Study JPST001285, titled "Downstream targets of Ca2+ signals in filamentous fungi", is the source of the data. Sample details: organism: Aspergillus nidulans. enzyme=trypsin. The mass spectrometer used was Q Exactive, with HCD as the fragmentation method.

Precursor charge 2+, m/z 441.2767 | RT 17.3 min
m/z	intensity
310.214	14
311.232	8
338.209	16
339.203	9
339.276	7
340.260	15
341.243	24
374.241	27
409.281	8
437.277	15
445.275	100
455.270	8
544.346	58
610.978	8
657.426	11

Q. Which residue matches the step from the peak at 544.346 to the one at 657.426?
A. A gap of 113.080 fits leucine or isoleucine (L/I), residue mass 113.084.

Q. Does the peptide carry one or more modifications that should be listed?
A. Yes: cyclisation to pyroglutamate on the N-terminus.

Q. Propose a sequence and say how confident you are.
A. [-17.0265]-QLIVALNK
Certainty: 0.98

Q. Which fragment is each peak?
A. 310.214 a3, 338.209 b3, 374.241 y3, 409.281 a4, 437.277 b4, 445.275 y4, 544.346 y5, 657.426 y6

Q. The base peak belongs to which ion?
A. Identity of m/z 445.275: y4 - the last 4 residues (ALNK), charge 1+.

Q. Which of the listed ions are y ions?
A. y3, y4, y5 and y6.

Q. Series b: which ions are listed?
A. b3 and b4.